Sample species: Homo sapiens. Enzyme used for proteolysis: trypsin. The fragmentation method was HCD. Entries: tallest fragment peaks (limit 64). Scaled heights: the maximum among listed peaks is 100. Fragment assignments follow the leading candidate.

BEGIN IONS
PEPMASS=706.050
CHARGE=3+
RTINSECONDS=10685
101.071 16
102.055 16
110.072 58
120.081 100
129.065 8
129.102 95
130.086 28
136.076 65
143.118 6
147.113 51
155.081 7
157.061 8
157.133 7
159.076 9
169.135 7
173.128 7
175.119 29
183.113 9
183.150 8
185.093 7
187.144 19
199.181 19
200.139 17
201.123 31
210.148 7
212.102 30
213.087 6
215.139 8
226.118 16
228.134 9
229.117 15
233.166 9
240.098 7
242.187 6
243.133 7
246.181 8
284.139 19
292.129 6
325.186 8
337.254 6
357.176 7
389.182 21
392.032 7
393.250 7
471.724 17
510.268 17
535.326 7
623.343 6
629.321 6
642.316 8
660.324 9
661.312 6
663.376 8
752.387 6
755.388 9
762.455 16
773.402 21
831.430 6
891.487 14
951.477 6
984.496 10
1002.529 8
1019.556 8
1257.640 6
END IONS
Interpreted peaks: 101.071 -> immonium Q; 102.055 -> immonium E; 120.081 -> immonium F; 129.102 -> y(1)-H2O+; 130.086 -> y(1)-NH3+; 147.113 -> y(1)+; 246.181 -> y(2)+; 325.186 -> LPN internal; 357.176 -> QEV internal; 393.250 -> y(3)+; 535.326 -> y(5)+; 642.316 -> b(6)-H2O+; 660.324 -> b(6)+; 663.376 -> y(6)+; 755.388 -> b(7)-H2O+; 762.455 -> y(7)+; 773.402 -> b(7)+; 891.487 -> y(8)+; 984.496 -> b(9)+; 1002.529 -> y(9)-NH3+; 1019.556 -> y(9)+
Hits:
* SDLDKTLPNIQEVQAAFVK - 98%
PTMs: none; Chemical formula: C94H154N24O31; Calculated mass: 2115.1212 Da; Matched intensity: 44%; Protein: Myotubularin-related protein 10 (MTMR10, Q9NXD2); Observed mass: 2115.128 Da